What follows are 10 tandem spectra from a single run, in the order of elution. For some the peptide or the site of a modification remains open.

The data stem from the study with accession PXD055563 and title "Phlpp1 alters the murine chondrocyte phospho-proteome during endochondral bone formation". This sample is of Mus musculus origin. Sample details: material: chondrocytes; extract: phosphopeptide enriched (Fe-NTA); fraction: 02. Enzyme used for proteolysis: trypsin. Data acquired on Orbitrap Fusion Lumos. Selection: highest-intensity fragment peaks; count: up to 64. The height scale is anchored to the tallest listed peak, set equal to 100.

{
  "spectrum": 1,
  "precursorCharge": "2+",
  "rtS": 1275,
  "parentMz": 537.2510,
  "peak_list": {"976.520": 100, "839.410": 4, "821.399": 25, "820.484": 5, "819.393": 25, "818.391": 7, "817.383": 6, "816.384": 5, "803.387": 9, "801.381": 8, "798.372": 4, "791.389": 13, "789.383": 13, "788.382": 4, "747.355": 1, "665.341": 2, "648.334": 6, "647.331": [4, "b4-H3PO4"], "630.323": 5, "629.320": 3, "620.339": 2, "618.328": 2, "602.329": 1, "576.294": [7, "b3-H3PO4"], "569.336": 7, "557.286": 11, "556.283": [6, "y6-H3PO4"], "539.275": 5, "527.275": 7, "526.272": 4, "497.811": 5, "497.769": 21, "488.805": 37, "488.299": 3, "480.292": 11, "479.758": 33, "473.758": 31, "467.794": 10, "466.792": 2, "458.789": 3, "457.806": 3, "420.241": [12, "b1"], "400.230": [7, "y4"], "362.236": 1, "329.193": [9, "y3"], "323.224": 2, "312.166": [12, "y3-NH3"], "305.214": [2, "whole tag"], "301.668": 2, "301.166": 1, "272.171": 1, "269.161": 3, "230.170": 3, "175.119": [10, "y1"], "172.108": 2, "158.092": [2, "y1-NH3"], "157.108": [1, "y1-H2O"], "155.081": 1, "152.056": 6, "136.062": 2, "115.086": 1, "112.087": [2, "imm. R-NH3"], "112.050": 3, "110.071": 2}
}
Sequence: (+304.21)-DSS(+79.97)APGR (confidence 0.40) / (+304.21)-DS(+79.97)SAPGR (confidence 0.25)

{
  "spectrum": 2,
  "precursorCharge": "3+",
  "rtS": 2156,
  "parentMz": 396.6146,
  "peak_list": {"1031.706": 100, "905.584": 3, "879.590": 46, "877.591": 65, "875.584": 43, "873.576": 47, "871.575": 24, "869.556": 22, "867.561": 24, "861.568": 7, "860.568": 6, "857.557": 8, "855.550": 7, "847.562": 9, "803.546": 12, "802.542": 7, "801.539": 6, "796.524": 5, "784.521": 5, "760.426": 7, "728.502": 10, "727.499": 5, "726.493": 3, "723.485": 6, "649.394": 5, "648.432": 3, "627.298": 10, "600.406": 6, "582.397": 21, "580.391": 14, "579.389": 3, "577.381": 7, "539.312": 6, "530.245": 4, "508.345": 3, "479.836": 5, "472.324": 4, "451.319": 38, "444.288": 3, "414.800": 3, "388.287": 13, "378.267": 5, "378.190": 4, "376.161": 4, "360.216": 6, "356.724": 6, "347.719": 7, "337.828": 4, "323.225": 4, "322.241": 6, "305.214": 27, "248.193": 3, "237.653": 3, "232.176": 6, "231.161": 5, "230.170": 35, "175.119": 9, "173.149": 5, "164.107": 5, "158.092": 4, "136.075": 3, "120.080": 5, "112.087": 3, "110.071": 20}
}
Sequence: not identified

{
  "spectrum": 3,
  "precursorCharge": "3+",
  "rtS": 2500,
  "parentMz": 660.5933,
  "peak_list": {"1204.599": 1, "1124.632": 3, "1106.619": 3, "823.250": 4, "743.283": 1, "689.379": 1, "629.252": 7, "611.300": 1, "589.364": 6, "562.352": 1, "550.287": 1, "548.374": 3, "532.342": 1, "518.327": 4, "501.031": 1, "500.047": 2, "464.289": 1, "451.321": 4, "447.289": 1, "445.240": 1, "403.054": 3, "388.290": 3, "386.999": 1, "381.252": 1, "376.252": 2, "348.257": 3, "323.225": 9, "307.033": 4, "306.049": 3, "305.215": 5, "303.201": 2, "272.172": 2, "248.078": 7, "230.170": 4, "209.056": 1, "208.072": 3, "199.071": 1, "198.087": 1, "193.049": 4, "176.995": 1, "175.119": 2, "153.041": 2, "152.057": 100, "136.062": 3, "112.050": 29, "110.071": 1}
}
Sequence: none found

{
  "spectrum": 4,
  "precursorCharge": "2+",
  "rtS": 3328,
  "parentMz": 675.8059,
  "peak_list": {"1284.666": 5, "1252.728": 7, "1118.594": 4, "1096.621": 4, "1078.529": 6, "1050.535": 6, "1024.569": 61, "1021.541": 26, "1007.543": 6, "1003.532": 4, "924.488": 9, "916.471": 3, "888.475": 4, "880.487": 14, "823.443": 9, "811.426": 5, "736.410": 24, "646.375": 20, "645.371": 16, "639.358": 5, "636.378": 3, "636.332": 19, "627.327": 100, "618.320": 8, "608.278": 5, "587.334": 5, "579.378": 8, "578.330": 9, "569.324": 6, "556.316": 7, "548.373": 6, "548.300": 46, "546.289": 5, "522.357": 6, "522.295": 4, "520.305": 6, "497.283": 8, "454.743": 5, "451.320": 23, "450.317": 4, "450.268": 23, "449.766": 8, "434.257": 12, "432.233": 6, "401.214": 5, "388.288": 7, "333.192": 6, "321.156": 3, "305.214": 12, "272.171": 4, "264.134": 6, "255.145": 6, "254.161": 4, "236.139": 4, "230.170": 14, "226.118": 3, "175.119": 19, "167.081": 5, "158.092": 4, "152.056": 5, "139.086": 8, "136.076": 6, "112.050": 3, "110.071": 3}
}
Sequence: unassigned

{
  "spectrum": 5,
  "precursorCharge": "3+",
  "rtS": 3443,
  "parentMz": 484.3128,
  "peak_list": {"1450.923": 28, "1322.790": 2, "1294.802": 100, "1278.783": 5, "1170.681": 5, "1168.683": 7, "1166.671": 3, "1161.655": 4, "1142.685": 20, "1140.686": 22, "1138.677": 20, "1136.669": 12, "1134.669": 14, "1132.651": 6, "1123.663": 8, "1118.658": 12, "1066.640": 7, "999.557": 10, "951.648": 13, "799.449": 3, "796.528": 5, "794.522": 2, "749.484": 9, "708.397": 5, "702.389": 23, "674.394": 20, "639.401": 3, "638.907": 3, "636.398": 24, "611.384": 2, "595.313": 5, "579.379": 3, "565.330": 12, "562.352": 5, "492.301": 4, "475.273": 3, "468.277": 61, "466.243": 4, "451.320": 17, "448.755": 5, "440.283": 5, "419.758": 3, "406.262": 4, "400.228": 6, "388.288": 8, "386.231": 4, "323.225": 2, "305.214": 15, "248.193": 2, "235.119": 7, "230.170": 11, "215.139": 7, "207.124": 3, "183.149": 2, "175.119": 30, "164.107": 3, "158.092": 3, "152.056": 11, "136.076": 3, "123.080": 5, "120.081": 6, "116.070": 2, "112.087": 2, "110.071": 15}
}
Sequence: none found

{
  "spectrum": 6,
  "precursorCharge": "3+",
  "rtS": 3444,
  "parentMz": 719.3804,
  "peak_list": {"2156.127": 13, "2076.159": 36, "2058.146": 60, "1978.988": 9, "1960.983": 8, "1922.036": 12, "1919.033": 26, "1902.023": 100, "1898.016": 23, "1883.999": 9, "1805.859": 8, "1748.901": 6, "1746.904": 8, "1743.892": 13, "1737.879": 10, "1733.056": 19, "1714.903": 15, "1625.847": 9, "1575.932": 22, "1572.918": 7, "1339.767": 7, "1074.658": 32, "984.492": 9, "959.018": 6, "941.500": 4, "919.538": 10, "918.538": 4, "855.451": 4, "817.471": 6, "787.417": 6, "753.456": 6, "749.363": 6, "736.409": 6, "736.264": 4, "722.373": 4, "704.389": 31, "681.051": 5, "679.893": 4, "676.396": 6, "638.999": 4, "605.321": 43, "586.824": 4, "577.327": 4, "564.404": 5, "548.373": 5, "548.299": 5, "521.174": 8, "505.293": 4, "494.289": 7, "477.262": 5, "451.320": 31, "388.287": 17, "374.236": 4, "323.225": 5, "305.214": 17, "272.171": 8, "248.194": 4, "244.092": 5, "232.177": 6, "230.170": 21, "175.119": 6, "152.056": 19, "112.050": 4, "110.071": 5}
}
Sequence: not identified

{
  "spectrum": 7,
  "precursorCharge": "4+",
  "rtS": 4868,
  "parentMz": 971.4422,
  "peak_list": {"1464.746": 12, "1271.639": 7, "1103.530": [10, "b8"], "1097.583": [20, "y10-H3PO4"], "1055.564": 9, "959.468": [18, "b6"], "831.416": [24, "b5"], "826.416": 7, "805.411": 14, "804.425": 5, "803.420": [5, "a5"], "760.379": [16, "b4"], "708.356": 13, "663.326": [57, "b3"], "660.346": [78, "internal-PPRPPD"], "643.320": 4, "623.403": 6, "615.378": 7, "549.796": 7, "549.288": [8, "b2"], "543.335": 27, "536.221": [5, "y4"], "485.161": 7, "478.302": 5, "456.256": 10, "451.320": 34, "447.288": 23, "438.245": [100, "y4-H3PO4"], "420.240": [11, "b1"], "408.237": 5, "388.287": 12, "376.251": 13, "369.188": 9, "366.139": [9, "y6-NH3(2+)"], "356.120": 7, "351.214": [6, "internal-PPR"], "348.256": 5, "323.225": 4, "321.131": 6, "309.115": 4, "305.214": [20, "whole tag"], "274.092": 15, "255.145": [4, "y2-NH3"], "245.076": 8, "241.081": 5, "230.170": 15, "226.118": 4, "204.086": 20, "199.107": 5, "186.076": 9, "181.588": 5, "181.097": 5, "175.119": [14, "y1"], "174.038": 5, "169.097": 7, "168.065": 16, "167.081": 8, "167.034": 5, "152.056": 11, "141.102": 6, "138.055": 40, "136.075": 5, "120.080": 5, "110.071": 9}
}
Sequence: (+304.21)-DENPAQSGVGGSGDEVPPPTLPS(+79.97)DPPRPPDPS(+79.97)PR (confidence 0.45) / (+304.21)-DENPAQSGVGGS(+79.97)GDEVPPPTLPSDPPRPPDPS(+79.97)PR (confidence 0.25) / (+304.21)-DENPAQSGVGGSGDEVPPPT(+79.97)LPSDPPRPPDPS(+79.97)PR (confidence 0.15)

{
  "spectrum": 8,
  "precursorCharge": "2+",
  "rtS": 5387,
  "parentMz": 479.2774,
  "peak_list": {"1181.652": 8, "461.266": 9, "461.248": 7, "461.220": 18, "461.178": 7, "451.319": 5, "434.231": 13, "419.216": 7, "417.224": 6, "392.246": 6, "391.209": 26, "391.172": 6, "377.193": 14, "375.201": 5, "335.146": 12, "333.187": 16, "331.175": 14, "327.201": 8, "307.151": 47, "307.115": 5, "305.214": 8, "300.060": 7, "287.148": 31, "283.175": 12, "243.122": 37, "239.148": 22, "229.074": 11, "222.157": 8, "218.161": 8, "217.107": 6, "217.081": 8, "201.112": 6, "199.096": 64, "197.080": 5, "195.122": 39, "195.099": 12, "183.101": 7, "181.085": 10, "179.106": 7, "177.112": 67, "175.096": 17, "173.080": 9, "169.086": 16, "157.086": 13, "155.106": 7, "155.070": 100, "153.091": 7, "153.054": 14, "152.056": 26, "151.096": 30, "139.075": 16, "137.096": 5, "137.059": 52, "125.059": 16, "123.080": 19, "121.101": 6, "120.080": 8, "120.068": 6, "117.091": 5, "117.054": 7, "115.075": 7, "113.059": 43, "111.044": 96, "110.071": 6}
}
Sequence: no peptide assigned

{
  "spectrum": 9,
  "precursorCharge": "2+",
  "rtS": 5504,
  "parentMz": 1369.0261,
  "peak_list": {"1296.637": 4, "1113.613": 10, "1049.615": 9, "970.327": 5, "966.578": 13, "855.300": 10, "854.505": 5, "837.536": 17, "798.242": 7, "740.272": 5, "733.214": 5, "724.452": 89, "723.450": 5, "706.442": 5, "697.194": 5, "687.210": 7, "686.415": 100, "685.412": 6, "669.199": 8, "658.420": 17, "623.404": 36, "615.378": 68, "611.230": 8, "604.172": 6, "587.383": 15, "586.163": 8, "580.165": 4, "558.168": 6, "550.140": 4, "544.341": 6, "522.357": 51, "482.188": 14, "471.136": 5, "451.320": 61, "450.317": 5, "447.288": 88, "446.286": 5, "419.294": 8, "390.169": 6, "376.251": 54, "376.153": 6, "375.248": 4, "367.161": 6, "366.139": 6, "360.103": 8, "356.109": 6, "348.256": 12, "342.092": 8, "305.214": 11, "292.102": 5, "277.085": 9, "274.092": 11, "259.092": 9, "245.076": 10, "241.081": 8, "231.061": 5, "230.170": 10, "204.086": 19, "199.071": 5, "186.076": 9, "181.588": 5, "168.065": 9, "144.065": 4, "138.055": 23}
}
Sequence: unassigned

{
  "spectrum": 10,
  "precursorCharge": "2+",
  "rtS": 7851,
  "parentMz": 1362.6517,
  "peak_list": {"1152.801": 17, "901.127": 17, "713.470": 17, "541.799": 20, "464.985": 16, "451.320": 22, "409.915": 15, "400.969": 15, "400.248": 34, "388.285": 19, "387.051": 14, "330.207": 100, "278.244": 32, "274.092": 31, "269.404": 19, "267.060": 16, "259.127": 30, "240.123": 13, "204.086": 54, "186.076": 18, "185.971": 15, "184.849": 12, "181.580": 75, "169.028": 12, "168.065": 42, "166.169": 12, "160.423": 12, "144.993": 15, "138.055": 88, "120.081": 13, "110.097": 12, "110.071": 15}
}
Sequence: no peptide assigned